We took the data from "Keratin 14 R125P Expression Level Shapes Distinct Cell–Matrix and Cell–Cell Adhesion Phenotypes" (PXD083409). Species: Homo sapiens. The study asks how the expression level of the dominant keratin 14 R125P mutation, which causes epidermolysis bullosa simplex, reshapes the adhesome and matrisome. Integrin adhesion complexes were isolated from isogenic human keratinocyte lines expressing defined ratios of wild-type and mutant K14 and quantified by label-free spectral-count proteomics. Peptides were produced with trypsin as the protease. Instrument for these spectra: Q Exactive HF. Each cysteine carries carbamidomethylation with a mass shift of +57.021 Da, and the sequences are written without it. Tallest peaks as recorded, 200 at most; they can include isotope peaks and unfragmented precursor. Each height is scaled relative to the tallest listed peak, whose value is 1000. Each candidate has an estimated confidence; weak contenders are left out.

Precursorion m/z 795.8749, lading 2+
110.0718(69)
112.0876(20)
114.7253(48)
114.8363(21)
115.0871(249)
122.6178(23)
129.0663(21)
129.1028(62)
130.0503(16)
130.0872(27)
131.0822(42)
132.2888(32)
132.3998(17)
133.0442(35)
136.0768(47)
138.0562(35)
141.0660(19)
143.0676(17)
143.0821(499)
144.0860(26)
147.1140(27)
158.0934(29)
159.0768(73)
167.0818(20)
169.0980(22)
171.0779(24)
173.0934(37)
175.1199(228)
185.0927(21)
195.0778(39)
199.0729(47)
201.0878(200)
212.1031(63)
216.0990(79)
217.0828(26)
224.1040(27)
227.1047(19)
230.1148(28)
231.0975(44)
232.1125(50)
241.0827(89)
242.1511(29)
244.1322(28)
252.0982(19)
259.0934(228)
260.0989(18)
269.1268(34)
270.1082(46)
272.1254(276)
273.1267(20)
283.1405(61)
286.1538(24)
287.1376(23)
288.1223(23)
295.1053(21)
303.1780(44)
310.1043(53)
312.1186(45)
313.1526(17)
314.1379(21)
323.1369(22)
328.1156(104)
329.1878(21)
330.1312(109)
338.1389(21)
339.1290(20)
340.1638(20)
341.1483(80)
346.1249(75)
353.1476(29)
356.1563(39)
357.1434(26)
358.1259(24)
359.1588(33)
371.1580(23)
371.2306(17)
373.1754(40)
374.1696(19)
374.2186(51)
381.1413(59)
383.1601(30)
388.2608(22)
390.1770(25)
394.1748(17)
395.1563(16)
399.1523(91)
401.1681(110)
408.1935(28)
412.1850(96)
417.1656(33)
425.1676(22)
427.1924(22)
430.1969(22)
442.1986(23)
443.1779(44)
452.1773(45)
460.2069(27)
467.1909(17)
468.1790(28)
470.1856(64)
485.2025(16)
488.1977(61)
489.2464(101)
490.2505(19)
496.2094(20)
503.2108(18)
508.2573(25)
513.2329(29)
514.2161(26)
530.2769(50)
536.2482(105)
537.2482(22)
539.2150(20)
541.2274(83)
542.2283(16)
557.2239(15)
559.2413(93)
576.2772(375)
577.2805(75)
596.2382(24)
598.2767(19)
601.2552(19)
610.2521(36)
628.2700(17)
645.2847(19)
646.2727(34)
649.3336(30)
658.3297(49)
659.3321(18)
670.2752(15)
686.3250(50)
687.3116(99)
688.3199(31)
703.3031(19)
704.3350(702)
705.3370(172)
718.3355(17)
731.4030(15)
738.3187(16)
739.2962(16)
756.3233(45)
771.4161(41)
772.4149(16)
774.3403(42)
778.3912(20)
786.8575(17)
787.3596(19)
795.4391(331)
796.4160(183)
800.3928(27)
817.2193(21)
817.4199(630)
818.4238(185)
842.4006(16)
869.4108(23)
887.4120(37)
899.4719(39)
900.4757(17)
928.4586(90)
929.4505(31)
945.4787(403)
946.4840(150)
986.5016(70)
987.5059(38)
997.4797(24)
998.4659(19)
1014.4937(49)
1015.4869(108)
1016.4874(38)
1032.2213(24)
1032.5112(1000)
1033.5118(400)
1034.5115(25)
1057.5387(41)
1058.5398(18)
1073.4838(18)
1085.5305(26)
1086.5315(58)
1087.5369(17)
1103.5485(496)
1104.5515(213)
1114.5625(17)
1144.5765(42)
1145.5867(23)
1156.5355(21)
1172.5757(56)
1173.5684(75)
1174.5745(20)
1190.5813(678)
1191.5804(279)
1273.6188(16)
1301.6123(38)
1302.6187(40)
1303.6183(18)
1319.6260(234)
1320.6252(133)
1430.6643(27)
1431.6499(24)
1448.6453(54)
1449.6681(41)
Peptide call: AAEESASQIQSS[Formyl]AQR (85%) / AAEESASQIQS[Formyl]SAQR (5%)
These differ only in where the modification sits.
Modifications: formylation on S12
Elemental formula: C62H103N21O28
Calculated monoisotopic mass: 1589.7281 Da
Precursor mass error: +4.5 ppm
Backbone bonds with an ion: 13 of 14
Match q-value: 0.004
Taxon: Homo sapiens
Precursor neutral mass: 1589.735 Da
Residues whose order the peaks leave open: none
Matched peaks under the best match: 112.0876 imm. R-17 | 115.0871 a2 | 131.0822 internal SA-28 | 141.0660 internal SA-18 | 143.0821 b2 | 144.0860 b2 M+1 | 158.0934 y1-17 | 159.0768 internal SA | 173.0934 internal AE-28 | 175.1199 y1 | 199.0729 internal ES-18 | 201.0878 internal AE | 216.0990 internal SQ | 217.0828 internal ES | 231.0975 internal EE-28 | 241.0827 internal EE-18 | 242.1511 internal QI | 244.1322 a3 | 259.0934 internal EE | 260.0989 internal EE M+1 | 269.1268 internal ASQ-18 | 270.1082 internal ESA-18 | 272.1254 b3 | 273.1267 b3 M+1 | 286.1538 y2-17 | 287.1376 internal ASQ | 288.1223 internal ESA | 303.1780 y2 | 312.1186 internal AEE-18 | 328.1156 internal EES-18 | 330.1312 internal AEE | 346.1249 internal EES | 373.1754 a4 | 374.1696 internal SASQ | 374.2186 y3 | 383.1601 b4-18 | 401.1681 b4 | 417.1656 internal AEES | 460.2069 a5 | 470.1856 b5-18 | 488.1977 b5 | 489.2464 y4 | 490.2505 y4 M+1 | 541.2274 b6-18 | 542.2283 b6-18 M+1 | 559.2413 b6 | 576.2772 y5 | 577.2805 y5 M+1 | 646.2727 b7 | 686.3250 y6-18 | 687.3116 y6-17 | 688.3199 y6-17 M+1 | 704.3350 y6 | 705.3370 y6 M+1 | 756.3233 b8-18 | 787.3596 prec-17^2 | 800.3928 y7-17 | 817.4199 y7 | 818.4238 y7 M+1 | 869.4108 b9-18 | 887.4120 b9 | 928.4586 y8-17 | 945.4787 y8 | 946.4840 y8 M+1 | 1014.4937 y9-18 | 1032.5112 y9 | 1033.5118 y9 M+1 | 1034.5115 y9 M+2 | 1085.5305 y10-18 | 1086.5315 y10-17 | 1087.5369 y10-17 M+1 | 1103.5485 y10 | 1104.5515 y10 M+1 | 1172.5757 y11-18 | 1190.5813 y11 | 1191.5804 y11 M+1 | 1301.6123 y12-18 | 1302.6187 y12-18 M+1 | 1303.6183 y12-18 M+2 | 1319.6260 y12 | 1320.6252 y12 M+1 | 1430.6643 y13-18 | 1431.6499 y13-17